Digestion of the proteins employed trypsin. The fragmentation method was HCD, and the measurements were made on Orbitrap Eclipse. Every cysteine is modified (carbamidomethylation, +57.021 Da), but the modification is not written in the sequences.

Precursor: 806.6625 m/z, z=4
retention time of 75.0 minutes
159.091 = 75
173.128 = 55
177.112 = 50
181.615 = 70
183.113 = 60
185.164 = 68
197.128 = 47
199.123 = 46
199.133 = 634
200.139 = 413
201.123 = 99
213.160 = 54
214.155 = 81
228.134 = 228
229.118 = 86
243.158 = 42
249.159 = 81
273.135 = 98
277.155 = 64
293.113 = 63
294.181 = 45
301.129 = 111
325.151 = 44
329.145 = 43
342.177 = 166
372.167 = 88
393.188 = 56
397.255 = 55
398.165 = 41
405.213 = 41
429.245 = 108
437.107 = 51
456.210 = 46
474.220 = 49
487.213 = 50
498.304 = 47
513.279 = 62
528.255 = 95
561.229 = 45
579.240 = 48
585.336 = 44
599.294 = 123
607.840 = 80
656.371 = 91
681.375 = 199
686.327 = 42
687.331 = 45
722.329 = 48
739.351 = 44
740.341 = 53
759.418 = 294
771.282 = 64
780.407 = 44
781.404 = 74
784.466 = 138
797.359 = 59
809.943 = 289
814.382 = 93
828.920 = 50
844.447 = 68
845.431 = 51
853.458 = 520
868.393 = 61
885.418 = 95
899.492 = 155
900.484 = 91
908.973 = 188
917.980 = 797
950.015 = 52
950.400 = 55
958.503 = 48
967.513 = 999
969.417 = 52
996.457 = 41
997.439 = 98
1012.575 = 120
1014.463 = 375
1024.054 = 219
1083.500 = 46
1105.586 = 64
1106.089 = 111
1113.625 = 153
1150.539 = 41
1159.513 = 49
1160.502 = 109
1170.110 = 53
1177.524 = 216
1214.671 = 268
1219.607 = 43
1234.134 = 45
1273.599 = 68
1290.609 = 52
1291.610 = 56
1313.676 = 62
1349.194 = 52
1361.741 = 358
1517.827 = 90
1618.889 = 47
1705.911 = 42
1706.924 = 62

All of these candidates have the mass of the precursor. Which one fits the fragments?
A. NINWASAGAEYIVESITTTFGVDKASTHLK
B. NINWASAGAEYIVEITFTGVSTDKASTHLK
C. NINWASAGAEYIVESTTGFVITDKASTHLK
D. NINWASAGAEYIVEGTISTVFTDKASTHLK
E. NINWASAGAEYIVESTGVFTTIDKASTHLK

E
Number of matched b and y ions: 28 for A, 26 for B, 31 for C, 26 for D and 36 for E.

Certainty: 0.99
Marked peaks:
y3: 397.255
y3^2: 199.133
y4: 498.304
y5: 585.336
y6: 656.371
y7: 784.466
y8: 899.492
y9: 1012.575
y10: 1113.625
y11: 1214.671
y11^2: 607.840
y12: 1361.741
y12^2: 681.375
y14: 1517.827
y14^2: 759.418
y15: 1618.889
y15^2: 809.943
y16: 1705.911
y16^2: 853.458
y17^2: 917.980
y18^2: 967.513
y19^2: 1024.054
y20^2: 1105.586
y21^2: 1170.110
y21^3: 780.407
y23^2: 1234.134
b2: 228.134
b3: 342.177
b4: 528.255
b5: 599.294
b6: 686.327
b8: 814.382
b9: 885.418
b10: 1014.463
b11: 1177.524
b12: 1290.609
y16-H2O^2: 844.447
y17-H2O^2: 908.973
y18-H2O^2: 958.503
b3-NH3: 325.151
b7-H2O: 739.351
b7-NH3: 740.341
b8-NH3: 797.359
b9-NH3: 868.393
b10-H2O: 996.457
b10-NH3: 997.439
b11-H2O: 1159.513
b11-NH3: 1160.502
a2: 200.139
int(IV-CO): 185.164
int(VE-CO): 201.123
int(IV): 213.160
int(VE): 229.118
int(YI-CO): 249.159
int(NW-CO): 273.135
int(YI): 277.155
int(EY): 293.113
int(NW): 301.129
int(AGAE): 329.145
int(NWA): 372.167
int(TGVF): 405.213
immonium W: 159.091
y20^2 iso1: 1106.089
b12 iso1: 1291.610
y16 iso1: 1706.924